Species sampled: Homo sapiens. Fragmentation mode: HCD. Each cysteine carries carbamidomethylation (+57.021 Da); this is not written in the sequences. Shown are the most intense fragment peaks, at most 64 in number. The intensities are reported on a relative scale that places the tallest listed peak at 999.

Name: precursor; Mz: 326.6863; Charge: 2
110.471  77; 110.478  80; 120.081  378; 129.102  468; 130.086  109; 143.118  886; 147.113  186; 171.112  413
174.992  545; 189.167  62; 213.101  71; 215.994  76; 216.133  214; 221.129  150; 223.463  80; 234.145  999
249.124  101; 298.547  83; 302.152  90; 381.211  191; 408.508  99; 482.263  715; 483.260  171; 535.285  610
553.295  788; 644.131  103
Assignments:
147.113 y1+
234.145 y2+
381.211 y3+
482.263 y4+
553.295 y5+
171.112 b2+
129.102 y1-H2O+
130.086 y1-NH3+
216.133 y2-H2O+
535.285 y5-H2O+
143.118 a2+
221.129 int(TF-CO)
249.124 int(TF)
120.081 immonium F
Suggested sequence: VATFSK [firm, 99%]
Theoretical neutral mass: 651.3592 Da
Precursor mass error: -1.7 ppm
Intensity explained: 80%
Bond coverage: 5 of 5
Observed mass: 651.358 Da
Residues whose order the peaks leave open: none